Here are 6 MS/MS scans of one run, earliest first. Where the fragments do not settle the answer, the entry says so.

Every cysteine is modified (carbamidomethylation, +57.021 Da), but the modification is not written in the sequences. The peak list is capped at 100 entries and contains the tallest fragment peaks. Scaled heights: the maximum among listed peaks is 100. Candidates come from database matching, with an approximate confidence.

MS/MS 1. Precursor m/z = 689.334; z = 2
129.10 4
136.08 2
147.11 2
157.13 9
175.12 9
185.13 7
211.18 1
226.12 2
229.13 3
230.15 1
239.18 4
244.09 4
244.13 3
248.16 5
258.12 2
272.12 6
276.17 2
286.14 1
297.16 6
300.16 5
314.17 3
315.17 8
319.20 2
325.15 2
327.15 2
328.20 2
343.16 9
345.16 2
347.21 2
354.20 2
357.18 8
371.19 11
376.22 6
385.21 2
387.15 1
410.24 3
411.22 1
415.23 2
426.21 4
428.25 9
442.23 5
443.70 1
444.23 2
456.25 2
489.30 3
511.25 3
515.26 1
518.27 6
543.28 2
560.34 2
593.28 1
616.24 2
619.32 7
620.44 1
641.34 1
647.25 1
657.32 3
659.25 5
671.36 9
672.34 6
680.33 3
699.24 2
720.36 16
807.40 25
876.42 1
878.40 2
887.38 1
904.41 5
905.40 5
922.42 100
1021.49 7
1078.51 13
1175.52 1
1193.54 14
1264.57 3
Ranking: unknown
Neutral mass: 1376.653 Da

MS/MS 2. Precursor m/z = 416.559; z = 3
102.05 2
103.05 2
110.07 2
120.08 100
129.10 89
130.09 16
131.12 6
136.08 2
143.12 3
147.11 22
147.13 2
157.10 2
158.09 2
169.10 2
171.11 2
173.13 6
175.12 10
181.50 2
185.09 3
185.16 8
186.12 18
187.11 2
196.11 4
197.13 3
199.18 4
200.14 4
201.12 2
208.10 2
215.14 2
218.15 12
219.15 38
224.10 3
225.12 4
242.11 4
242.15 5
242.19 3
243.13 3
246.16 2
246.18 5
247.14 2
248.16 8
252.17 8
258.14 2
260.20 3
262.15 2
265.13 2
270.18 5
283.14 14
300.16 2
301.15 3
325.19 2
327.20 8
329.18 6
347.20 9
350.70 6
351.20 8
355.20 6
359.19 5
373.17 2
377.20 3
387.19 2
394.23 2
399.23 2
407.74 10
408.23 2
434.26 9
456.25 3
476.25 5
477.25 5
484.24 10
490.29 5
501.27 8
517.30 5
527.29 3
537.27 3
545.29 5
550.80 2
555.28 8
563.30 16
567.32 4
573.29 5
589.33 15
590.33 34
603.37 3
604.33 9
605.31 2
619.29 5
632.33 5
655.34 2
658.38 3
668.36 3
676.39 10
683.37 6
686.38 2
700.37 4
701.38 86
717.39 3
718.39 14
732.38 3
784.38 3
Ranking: unidentified
Neutral mass: 1246.655 Da

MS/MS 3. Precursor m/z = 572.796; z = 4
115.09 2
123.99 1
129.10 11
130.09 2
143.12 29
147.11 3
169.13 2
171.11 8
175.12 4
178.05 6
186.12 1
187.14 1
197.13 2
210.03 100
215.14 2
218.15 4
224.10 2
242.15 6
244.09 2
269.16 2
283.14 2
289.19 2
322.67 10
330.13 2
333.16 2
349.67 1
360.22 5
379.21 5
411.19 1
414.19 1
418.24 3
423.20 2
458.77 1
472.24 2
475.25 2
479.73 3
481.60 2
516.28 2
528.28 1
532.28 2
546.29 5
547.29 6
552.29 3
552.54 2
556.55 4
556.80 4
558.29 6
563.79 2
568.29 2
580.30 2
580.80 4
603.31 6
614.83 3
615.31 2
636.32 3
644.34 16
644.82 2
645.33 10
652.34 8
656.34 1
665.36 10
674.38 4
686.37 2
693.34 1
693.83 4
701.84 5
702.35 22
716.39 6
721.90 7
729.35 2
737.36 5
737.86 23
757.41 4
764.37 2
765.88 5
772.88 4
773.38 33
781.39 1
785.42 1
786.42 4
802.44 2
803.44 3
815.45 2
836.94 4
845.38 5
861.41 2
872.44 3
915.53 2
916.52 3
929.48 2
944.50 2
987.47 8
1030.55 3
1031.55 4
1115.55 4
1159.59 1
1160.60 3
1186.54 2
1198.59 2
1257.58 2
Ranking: unassigned
Neutral mass: 2287.155 Da
Several fragments fit a peptide of similar m/z: M[+15.9949]GKPGQTEITLKDDLPEKDR, 4+, precursor 572.55. Ions: 175.12 = y1, 333.16 = b3, 418.24 = y3, 547.29 = y4, 644.34 = y5, 757.41 = y6, 845.38 = b8, 987.47 = y8

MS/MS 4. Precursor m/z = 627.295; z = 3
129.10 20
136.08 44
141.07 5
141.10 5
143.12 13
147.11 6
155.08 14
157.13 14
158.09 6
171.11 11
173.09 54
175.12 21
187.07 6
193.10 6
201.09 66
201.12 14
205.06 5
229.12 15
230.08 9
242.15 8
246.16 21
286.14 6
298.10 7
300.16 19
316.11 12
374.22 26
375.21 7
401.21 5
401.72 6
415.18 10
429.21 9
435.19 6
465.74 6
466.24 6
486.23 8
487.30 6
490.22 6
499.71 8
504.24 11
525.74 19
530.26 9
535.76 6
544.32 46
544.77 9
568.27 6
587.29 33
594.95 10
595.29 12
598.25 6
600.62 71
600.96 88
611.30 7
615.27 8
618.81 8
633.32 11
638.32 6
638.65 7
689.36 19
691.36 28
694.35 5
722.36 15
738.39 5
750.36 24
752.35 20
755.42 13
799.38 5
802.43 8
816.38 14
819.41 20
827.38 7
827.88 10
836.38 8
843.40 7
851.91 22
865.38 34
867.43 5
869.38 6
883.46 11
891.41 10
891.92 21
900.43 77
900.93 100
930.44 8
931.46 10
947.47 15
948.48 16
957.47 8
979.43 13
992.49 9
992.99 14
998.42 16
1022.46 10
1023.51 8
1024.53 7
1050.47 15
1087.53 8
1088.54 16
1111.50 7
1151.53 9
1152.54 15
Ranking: unknown
Neutral mass: 1878.863 Da
Several fragments fit a peptide of similar m/z: AEVEGEIGM[+15.9949]QQM[+15.9949]GLQAR, 3+, precursor 626.96. Ions: 175.12 = y1, 201.09 = b2, 246.16 = y2, 300.16 = b3, 374.22 = y3, 487.30 = y4, 544.32 = y5, 691.36 = y6, 819.41 = y7, 947.47 = y8, 1151.53 = y10

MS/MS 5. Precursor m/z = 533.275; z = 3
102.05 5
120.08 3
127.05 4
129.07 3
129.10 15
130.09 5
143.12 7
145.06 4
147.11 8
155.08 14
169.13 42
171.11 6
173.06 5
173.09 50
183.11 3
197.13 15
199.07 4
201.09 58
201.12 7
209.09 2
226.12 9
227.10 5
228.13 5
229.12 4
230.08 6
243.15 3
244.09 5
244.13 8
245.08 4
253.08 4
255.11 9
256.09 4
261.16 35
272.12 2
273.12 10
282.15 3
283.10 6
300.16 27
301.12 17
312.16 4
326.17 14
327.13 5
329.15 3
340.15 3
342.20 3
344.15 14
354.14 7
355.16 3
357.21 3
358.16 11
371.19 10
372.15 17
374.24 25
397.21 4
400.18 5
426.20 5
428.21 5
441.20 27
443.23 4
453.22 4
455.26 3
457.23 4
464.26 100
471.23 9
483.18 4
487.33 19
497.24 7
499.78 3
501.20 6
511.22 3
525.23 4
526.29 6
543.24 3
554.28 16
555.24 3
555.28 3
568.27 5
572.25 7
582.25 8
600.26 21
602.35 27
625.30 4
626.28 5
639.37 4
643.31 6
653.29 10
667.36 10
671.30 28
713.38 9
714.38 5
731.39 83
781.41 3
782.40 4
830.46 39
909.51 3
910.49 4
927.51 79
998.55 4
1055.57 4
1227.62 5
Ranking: no peptide assigned
Neutral mass: 1596.803 Da

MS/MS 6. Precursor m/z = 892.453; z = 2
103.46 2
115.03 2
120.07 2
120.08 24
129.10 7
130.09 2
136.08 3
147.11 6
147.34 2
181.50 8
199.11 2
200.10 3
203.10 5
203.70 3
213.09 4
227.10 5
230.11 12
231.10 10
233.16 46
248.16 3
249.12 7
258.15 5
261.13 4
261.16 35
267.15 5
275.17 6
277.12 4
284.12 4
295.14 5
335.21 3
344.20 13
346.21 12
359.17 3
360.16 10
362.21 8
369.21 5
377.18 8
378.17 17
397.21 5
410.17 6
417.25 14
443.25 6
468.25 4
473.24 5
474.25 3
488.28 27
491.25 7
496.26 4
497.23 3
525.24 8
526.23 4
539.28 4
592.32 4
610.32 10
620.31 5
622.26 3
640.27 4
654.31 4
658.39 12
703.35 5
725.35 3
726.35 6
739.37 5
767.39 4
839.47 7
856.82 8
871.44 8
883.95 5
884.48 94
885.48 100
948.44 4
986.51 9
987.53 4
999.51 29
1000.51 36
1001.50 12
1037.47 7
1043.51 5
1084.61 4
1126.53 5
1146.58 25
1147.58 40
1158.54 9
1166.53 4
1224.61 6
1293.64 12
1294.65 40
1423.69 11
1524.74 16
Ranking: no reliable match
Neutral mass: 1782.891 Da
Several fragments fit a peptide of similar m/z: IFTQFFDPEGIAAAQK, 2+, precursor 891.96. Ions: 147.11 = y1, 261.16 = b2, 275.17 = y2, 346.21 = y3, 362.21 = b3, 417.25 = y4, 488.28 = y5, 658.39 = y7, 884.48 = y9, 999.51 = y10, 1146.58 = y11, 1293.64 = y12

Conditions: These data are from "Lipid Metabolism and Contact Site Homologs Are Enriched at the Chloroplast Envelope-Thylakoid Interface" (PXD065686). Sample species: Lathyrus oleraceus. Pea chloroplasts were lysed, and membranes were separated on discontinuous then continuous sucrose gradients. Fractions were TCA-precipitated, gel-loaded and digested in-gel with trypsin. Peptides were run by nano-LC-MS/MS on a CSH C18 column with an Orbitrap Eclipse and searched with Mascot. Recorded for this sample: material: chloroplast membrane fraction; extract: sucrose gradient membrane fraction, in-gel tryptic digest. Enzyme used for proteolysis: trypsin. The spectra were recorded on Orbitrap Eclipse.